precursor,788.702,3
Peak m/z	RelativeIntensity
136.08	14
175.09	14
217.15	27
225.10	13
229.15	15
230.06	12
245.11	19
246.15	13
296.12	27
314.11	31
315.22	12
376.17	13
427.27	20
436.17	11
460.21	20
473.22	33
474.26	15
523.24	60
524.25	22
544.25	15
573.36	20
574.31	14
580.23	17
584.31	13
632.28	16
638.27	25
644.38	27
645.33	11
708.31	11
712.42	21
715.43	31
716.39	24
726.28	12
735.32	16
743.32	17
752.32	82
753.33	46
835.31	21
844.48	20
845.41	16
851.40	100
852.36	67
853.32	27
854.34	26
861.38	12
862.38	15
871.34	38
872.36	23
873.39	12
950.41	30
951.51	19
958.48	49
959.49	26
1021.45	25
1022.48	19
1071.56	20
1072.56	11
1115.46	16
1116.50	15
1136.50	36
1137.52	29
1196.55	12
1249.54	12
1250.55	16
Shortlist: {"YGSSQGYQPFIDAVVNDFNSR": "99%"}
Modifications: none
Explained intensity: 51%
Bonds covered: 12 of 20
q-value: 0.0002
Protein's organism: Trichodesmium erythraeum
Observed mass: 2363.084 Da
Peak assignments:
136.08	imm(Y)
175.09	y1
245.11	y2-NH3
376.17	y3
523.24	y4 or b5
580.23	b6
638.27	y5
708.31	b13²⁺
726.28	b7-NH3
735.32	y6-NH3
743.32	b7
752.32	y6
753.33	y6 iso1
851.40	y7
852.36	y7 iso1
871.34	b8
872.36	b8 iso1
950.41	y8
951.51	y8 iso1
1021.45	y9
1022.48	y9 iso1
1115.46	b10
1116.50	b10 iso1
1136.50	y10
1137.52	y10 iso1
1249.54	y11

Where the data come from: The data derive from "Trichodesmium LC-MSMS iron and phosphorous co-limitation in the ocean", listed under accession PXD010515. Biological source: Trichodesmium erythraeum IMS101. Recorded for this sample: strain: IMS101. Protein cleavage by trypsin. What were the spectra measured on? Orbitrap Fusion. Fragment tolerance: 0.5 m/z.